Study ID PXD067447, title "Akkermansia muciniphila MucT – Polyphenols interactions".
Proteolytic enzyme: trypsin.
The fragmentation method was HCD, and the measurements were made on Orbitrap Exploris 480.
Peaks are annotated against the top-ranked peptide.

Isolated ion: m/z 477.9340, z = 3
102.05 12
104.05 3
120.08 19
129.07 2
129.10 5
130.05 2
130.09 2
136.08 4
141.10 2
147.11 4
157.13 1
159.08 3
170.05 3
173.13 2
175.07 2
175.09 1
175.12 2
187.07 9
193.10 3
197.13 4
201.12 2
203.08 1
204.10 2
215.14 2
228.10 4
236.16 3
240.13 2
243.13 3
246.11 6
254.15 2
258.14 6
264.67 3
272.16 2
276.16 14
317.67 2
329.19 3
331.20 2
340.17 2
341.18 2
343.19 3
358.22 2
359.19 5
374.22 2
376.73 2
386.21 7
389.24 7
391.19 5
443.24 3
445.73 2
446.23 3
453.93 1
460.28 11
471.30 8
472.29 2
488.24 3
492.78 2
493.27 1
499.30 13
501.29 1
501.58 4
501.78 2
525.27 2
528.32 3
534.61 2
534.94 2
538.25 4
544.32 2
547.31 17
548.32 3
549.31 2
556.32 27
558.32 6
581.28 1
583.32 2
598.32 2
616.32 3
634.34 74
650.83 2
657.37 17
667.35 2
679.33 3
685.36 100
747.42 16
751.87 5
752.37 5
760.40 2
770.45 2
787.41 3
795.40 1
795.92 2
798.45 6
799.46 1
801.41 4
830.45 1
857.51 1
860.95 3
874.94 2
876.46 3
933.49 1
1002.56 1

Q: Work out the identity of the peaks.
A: 102.05: immonium E; 129.10: y1-H2O; 130.09: y1-NH3; 147.11: y1; 159.08: internal AS; 173.13: internal SL-CO; 175.07: internal SS; 187.07: internal GE; 201.12: internal SL; 215.14: internal EI-CO; 228.10: internal SSA-H2O; 243.13: internal EI; 246.11: internal SSA; 254.15: internal ASL-H2O; 258.14: y2-H2O; 272.16: internal ASL; 317.67: y6²⁺; 343.19: b7²⁺; 358.22: a4; 359.19: internal ISSA; 374.22: y7²⁺; 386.21: b4; 389.24: y3; 443.24: b9²⁺; 460.28: y4; 471.30: a5; 499.30: b5; 528.32: a6; 547.31: y5; 556.32: b6; 616.32: y6-H2O; 634.34: y6; 657.37: a7; 667.35: b7-H2O; 685.36: b7; 747.42: y7; 770.45: a8; 798.45: b8; 876.46: y8; 933.49: y9

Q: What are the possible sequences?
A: ARASLGEISSALEK, probability 0.99